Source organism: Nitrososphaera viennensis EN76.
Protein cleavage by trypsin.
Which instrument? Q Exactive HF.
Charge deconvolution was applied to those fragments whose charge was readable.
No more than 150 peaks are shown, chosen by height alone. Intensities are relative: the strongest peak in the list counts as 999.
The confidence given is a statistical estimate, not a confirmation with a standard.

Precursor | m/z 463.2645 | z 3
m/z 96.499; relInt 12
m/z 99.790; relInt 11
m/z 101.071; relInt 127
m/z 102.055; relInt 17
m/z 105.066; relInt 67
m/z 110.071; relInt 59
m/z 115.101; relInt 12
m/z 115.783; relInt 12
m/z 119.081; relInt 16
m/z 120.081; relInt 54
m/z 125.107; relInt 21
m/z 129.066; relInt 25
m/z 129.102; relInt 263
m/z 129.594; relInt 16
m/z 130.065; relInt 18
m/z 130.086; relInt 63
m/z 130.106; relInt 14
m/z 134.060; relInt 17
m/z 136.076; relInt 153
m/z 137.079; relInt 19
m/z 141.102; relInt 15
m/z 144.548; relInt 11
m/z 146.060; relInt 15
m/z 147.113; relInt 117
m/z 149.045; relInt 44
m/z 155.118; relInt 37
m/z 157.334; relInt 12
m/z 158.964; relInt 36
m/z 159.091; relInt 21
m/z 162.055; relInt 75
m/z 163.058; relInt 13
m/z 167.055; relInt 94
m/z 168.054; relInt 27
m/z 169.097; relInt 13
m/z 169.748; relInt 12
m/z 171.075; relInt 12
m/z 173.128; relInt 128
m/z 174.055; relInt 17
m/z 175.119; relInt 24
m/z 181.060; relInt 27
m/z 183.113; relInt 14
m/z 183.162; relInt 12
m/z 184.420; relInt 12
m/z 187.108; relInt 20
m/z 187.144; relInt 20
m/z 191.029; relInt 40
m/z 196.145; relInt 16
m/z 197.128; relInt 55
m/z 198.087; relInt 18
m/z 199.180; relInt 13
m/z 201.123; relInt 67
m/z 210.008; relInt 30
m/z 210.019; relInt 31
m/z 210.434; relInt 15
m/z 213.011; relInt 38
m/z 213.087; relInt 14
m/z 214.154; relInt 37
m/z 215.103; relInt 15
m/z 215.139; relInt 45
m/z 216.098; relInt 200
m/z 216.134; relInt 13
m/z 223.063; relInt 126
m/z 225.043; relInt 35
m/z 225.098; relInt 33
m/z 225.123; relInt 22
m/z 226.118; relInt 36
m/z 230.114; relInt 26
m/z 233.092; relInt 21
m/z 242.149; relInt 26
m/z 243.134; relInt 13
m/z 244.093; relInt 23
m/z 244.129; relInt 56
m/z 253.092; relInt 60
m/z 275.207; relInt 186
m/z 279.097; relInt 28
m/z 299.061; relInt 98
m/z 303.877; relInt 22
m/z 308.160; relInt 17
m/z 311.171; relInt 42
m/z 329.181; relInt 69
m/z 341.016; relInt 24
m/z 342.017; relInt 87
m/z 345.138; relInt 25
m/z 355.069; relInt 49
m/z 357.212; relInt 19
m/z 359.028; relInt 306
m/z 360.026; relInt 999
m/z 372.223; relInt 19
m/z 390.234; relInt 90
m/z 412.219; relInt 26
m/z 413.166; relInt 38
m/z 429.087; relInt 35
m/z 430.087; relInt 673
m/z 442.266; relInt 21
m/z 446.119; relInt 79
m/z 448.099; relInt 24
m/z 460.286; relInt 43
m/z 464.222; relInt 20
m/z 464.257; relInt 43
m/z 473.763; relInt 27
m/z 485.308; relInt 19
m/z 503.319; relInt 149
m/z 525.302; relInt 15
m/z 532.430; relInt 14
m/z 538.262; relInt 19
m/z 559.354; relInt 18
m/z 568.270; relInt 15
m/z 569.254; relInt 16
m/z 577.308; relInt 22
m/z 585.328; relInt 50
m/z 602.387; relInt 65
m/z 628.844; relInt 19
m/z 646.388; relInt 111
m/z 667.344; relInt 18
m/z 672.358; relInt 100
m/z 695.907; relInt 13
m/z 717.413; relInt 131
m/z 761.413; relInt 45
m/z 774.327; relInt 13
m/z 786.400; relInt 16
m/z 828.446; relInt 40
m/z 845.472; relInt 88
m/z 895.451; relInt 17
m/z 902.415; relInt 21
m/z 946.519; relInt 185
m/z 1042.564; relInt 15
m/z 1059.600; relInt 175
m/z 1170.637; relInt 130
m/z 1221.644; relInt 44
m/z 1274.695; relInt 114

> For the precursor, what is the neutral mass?
First m/z − 1.00728, then × 3: 1386.772 Da.

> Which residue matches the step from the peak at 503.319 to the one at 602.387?
A gap of 99.068 fits valine (V), residue mass 99.068.

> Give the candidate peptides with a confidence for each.
LSQLTQDVIDKK (confident)

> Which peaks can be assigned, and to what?
101.071 → imm Q
129.102 → y1-H2O
129.594 → y2-NH3^2+
130.086 → y1-NH3
147.113 → y1
173.128 → a2
183.113 → b2-H2O
187.108 → y3-NH3^2+
201.123 → b2
275.207 → y2
311.171 → b3-H2O
329.181 → b3
345.138 → int(TQD)
357.212 → int(IDK)
372.223 → y3-H2O
390.234 → y3
442.266 → b4
473.763 → y8^2+
485.308 → y4-H2O
503.319 → y4
525.302 → b5-H2O
585.328 → y10-H2O^2+
602.387 → y5
628.844 → y11-H2O^2+
717.413 → y6
786.400 → b7
828.446 → y7-NH3
845.472 → y7
946.519 → y8
1059.600 → y9
1170.637 → y10-NH3
1274.695 → y11